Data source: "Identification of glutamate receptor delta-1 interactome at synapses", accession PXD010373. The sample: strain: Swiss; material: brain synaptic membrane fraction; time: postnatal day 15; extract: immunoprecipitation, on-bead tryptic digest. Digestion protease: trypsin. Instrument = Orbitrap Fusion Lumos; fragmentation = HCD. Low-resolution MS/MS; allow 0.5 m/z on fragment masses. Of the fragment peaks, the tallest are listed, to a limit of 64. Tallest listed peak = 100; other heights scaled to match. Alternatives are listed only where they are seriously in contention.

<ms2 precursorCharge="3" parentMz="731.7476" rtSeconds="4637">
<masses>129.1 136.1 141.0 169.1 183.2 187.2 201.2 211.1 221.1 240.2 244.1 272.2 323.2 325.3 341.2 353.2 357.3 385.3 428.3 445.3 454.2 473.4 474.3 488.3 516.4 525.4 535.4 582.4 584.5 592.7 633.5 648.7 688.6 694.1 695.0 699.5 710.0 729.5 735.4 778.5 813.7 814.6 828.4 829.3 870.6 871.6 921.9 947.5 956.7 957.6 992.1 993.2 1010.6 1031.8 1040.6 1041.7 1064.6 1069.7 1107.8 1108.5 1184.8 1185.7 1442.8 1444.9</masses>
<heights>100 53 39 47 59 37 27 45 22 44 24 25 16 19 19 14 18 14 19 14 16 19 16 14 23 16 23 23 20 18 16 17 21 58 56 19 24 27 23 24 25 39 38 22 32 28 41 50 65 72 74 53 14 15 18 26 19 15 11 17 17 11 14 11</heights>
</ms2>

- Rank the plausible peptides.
  1. LPAATLALEEDLKVFHNALK (0.99)

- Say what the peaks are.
  129.1 → y1-H2O
183.2 → a2
211.1 → b2
325.3 → a4
353.2 → b4
428.3 → y4-NH3
445.3 → y4
454.2 → b5
535.4 → y9^2
582.4 → y5
592.7 → y10^2
694.1 → y19^3
729.5 → y6
778.5 → y13^2
828.4 → y7
829.3 → y7 isotope
870.6 → y15^2
956.7 → y8 or y17^2
992.1 → y18^2
1031.8 → y19-H2O^2
1040.6 → y19^2
1069.7 → y9
1184.8 → y10
1185.7 → y10 isotope
1442.8 → y12

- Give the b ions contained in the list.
  b2, b4 and b5.